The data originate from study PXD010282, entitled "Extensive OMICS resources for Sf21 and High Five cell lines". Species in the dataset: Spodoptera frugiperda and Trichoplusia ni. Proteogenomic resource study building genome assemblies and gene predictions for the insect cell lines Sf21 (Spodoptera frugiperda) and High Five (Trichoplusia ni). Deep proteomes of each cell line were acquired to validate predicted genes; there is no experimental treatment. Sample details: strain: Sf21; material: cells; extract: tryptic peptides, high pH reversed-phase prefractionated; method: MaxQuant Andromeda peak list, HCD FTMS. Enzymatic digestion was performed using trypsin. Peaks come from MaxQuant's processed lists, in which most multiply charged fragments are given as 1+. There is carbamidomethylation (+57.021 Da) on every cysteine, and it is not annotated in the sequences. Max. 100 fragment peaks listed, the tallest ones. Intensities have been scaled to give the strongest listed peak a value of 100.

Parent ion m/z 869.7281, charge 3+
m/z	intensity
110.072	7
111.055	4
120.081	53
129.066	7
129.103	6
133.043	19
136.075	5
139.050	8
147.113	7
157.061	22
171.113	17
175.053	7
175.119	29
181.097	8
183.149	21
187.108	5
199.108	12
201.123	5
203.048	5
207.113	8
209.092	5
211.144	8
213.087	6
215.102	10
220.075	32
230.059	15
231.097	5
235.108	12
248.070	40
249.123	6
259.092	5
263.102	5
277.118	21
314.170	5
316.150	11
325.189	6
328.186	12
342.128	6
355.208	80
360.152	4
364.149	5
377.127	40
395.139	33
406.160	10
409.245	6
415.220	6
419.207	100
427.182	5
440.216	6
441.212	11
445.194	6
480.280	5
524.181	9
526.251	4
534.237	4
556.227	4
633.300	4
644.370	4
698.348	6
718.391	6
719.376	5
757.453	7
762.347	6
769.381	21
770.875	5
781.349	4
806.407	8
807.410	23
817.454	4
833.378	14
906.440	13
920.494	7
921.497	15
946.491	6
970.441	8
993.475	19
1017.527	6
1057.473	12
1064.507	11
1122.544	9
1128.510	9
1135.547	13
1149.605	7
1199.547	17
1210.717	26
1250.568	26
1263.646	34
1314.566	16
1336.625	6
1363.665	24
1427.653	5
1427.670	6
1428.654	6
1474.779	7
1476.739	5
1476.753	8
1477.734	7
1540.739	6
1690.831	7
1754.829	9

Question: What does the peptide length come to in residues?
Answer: 23 residues long.

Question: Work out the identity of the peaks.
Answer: y1 +R 175.119 | y3 +PM[+15.9949] 419.207 | y4 +D 534.237 | y5 +V 633.300 | y6 +E 762.347 | y7 +A 833.378 | y8 +H 970.441 | y9 +S 1057.473 | y10 +A 1128.510 | y11 +A 1199.547 | y12 +D 1314.566 | y13 +L 1427.653 | y14 +L 1540.739 | y14(2+) 770.875 | y16 +DV 1754.829 | b2 +CS 248.070 | b3 +F 395.139 | b4 +E 524.181 | y3-CH4SO 355.208 | y6-CH4SO 698.348 | y7-CH4SO 769.381 | y8-CH4SO 906.440 | y9-CH4SO 993.475 | y10-CH4SO 1064.507 | y11-CH4SO 1135.547 | y12-CH4SO 1250.568 | y13-CH4SO 1363.665 | y14-CH4SO 1476.739 | y16-CH4SO 1690.831 | b2-H2O 230.059 | b3-H2O 377.127 | a1 133.043 | a2 220.075 | internal-VDV 314.170 | internal-TVD 316.150 | internal-DVL 328.186 | internal-SFE 364.149 | internal-FEE 406.160 | internal-TVDV 415.220 | internal-ETVD 445.194 | imm(H) 110.072 | imm(F) 120.081 | y13 M+1 1428.654 | y14-CH4SO M+1 1477.734

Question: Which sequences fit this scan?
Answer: CSFEETVDVLLDAASHAEVDPM[+15.9949]R
Reliability: confident, 99%

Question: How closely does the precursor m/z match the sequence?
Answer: We calculate m/z 869.7282, so the error is -0.2 ppm.